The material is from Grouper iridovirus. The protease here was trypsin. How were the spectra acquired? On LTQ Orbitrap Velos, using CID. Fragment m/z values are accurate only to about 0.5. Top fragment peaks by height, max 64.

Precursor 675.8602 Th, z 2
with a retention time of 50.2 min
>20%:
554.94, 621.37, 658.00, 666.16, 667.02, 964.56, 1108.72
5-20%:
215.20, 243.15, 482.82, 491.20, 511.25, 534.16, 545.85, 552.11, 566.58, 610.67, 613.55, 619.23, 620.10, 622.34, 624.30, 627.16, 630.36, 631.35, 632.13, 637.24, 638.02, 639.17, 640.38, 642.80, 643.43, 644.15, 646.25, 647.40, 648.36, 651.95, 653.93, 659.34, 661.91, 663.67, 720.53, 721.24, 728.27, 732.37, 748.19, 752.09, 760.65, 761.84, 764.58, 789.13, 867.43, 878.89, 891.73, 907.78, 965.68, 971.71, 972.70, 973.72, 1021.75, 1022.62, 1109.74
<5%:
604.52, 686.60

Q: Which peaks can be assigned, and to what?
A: 534.16 = y4; 621.37 = y5; 720.53 = y6; 867.43 = y7; 964.56 = y8; 482.82 = y8++; 1021.75 = y9; 511.25 = y9++; 1108.72 = y10; 554.94 = y10++; 243.15 = b2; 631.35 = b6; 215.20 = a2; 667.02 = prec-H2O++; 622.34 = y5 iso1; 965.68 = y8 iso1; 1022.62 = y9 iso1; 1109.74 = y10 iso1

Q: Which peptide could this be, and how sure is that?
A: LESGPFVSC(cam)VKK
Reliability: secure